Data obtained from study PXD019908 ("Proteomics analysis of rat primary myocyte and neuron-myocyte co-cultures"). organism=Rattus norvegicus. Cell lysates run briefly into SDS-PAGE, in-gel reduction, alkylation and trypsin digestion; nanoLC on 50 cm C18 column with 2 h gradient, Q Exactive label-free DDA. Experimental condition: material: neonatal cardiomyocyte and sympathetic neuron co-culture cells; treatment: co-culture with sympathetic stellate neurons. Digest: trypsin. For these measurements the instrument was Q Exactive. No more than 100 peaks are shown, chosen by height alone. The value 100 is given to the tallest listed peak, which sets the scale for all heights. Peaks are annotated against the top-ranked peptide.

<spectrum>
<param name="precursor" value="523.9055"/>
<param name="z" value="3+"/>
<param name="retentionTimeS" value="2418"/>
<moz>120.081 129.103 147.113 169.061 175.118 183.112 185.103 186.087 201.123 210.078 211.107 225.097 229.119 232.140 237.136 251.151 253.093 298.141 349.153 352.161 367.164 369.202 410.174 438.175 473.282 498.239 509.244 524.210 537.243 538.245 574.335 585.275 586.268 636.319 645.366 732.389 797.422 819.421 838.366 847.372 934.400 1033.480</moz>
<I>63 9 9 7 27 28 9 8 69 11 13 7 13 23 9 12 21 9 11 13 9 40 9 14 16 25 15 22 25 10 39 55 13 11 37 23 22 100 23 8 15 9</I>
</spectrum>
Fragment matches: {"120.081": "Imm-F", "169.061": "b(2)-17", "175.118": "y(1)", "185.103": "y(3)^2", "186.087": "b(2)", "225.097": "internal-DH-28", "232.140": "y(2)", "237.136": "internal-HV", "253.093": "internal-DH", "352.161": "internal-DHV", "369.202": "y(3)", "438.175": "b(4)", "498.239": "y(4)", "509.244": "a(5)", "537.243": "b(5)", "538.245": "b(5) isotope", "585.275": "y(5)", "636.319": "b(6)", "838.366": "b(8)", "847.372": "y(7)", "934.400": "y(8)", "1033.480": "y(9)"}
Rank 1: GQDHVVSDFSEHGR, very strong
Modifications: none; Theoretical neutral mass: 1568.6968 Da; Precursor mass error: -1.3 ppm; Explained intensity: 48%; Cleavages seen: 11 of 13; Source protein: Delta-1-pyrroline-5-carboxylate synthase (Aldh18a1, A0A8I6AAN3); Location: 766-779; Species: Rattus norvegicus; Residues whose order the peaks leave open: G1-Q2, D3-H4